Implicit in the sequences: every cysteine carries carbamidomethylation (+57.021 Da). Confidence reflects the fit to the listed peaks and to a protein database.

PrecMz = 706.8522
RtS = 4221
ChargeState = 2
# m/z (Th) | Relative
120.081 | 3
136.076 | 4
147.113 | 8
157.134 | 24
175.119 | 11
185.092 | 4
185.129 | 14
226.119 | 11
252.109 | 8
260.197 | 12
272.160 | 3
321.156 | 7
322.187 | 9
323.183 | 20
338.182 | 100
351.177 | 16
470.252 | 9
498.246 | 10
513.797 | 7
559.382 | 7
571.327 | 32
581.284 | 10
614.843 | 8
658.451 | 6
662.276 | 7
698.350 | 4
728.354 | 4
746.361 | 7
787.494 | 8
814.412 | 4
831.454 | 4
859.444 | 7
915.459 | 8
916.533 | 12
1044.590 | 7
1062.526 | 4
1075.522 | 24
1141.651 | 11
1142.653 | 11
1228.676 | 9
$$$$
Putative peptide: LASPSNPNFFYR (probable)
Modified residues: none
Monoisotopic mass: 1411.6884 Da
Explained intensity: 43%
Cleavages seen: 5 of 11
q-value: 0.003
From protein: M-phase inducer phosphatase (MIH1, P23748)
Position in protein: 413-424
Precursor neutral mass: 1411.690 Da
Order taken from the database: L1-A2, P4-P7, N8-F10
Explained peaks:
m/z 175.119: y1+
m/z 338.182: y2+
m/z 746.361: y5+
m/z 185.129: b2+
m/z 272.160: b3+
m/z 1075.522: b10+
m/z 321.156: y2-NH3+
m/z 157.134: a2+
m/z 185.092: SP internal
m/z 120.081: imm. F
m/z 136.076: imm. Y

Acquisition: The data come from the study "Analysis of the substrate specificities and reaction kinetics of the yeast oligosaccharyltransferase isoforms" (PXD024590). The biological material was derived from Saccharomyces cerevisiae. Sample details: strain: BY4742 derivative; material: purified oligosaccharyltransferase complex; genotype: OST3 complex only (ost6 deletion, OST3 overexpression, OST4-1D4 tag); extract: tryptic peptides, EndoH deglycosylated. Proteolysis: trypsin. The instrument was Q Exactive, and the fragmentation method was HCD.